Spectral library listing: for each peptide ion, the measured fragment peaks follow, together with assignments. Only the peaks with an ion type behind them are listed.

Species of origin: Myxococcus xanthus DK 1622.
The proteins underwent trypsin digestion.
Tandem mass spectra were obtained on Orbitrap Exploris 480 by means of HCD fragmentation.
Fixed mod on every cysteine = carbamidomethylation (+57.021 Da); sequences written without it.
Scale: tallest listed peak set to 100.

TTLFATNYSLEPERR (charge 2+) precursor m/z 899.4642
• [890.461, 100] = p-H2O^2+
• [557.315, 96] = y(4)
• [668.344, 93] = y(11)^2+
• [331.220, 84] = y(2)
• [298.177, 50] = b(3)-H2O
• [686.357, 39] = y(5)
• [540.290, 37] = y(4)-NH3
• [1247.592, 37] = y(10)-NH3
• [1623.822, 36] = b(14)
• [869.443, 32] = y(7)-NH3
• [1318.619, 28] = y(11)-NH3
• [798.403, 27] = y(13)^2+
• [1264.622, 25] = y(10)
• [1146.562, 22] = y(9)-NH3
• [1241.604, 22] = b(11)
• [742.365, 21] = y(12)^2+ 13C
• [741.868, 19] = y(12)^2+
• [1465.706, 17] = y(12)-NH3
• [1032.513, 16] = y(8)-NH3
• [316.187, 16] = b(3)
Estimated confidence: near certain, 99%

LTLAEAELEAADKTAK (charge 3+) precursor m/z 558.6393
• [673.843, 100] = y(13)^2+
• [730.385, 94] = y(14)^2+
• [833.437, 67] = y(8)
• [704.394, 65] = y(7)
• [946.522, 48] = y(9)
• [780.909, 45] = y(15)^2+
• [638.327, 44] = y(12)^2+
• [1075.565, 35] = y(10)
• [314.171, 34] = internal LAE
• [310.213, 30] = b(3)-H2O
• [573.805, 29] = y(11)^2+
• [1146.602, 29] = y(11)
• [633.358, 26] = y(6)
• [447.293, 25] = y(4)
• [272.124, 20] = internal AEA
• [629.322, 18] = y(12)-H2O^2+
• [562.324, 17] = y(5)
• [1275.654, 14] = y(12)
• [319.199, 13] = y(3)
• [538.284, 12] = y(10)^2+
• [385.209, 12] = internal LAEA
• [381.249, 11] = b(4)-H2O
• [473.763, 11] = y(9)^2+
Estimated confidence: near certain, 99%

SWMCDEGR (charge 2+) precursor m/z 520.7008
• [767.282, 100] = y(6)
• [274.119, 46] = b(2)
• [636.241, 43] = y(5)
• [361.184, 14] = y(3)
• [476.210, 9] = y(4)
• [384.145, 4] = y(6)^2+
Estimated confidence: very likely, 95%

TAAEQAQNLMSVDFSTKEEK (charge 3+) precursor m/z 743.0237
• [1027.992, 100] = y(18)^2+
• [1169.568, 89] = y(10)
• [983.469, 84] = y(8)
• [863.920, 77] = y(15)^2+
• [1300.611, 73] = y(11)
• [927.943, 70] = y(16)^2+
• [919.437, 61] = y(16)-NH3^2+
• [992.471, 51] = y(17)^2+
• [819.889, 45] = y(14)-NH3^2+
• [828.401, 37] = y(14)^2+
• [868.445, 34] = y(7)
• [764.366, 28] = y(13)^2+
• [373.172, 27] = b(4)
• [1082.538, 26] = y(9)
• [918.936, 24] = y(16)-H2O^2+
• [650.812, 23] = y(11)^2+
• [329.146, 22] = internal AEQ
• [721.366, 22] = y(6)
• [1019.473, 20] = y(18)-NH3^2+
• [585.287, 20] = y(10)^2+
• [1527.730, 19] = y(13)
• [707.350, 17] = y(12)^2+
• [819.392, 17] = y(14)-H2O^2+
• [314.146, 16] = internal AQN
• [1413.682, 15] = y(12)
• [311.134, 14] = internal AEQ-H2O
• [910.429, 14] = b(9)-NH3
• [258.145, 13] = y(2)-H2O
• [258.109, 13] = internal EQ
• [276.159, 12] = y(2)
• [355.161, 12] = b(4)-H2O
• [814.362, 12] = b(8)
• [634.339, 11] = y(5)
• [501.230, 11] = b(5)
• [434.722, 11] = y(7)^2+
Estimated confidence: near certain, 99%